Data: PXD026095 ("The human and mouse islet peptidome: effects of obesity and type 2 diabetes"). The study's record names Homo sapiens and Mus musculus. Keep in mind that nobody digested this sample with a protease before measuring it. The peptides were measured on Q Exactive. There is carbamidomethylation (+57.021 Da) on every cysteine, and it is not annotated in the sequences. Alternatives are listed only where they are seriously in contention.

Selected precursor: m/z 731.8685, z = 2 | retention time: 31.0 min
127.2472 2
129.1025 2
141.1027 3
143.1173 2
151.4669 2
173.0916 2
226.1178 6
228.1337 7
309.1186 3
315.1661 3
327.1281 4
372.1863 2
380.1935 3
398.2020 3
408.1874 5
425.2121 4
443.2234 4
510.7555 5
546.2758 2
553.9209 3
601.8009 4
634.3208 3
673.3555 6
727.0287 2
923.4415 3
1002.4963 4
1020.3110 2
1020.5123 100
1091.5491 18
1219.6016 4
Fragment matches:
  1020.5123 y10+
  1091.5491 y11+
  228.1337 int. VQ
  673.3555 y7+
  226.1178 b3-H2O+
  510.7555 y10++
  443.2234 b5+
  425.2121 b5-H2O+
  1002.4963 y10-H2O+
  1219.6016 y12+
  601.8009 y12-NH3++
  923.4415 y9+
  315.1661 int. SVQ
  546.2758 y11++
  372.1863 b4+
Candidates, best first:
#1 GSVQAPSYGARPVSS	0.90
Modified residues: none | Theoretical neutral mass: 1461.7212 Da | Share of listed intensity explained: 81% | From protein: Keratin, type I cytoskeletal 18 (KRT18, P05783) | Residues: 17-31 | Species: Homo sapiens | Observed mass: 1461.722 Da | Stretches of unproven order: G1-V3, S7-Y8, G9-S15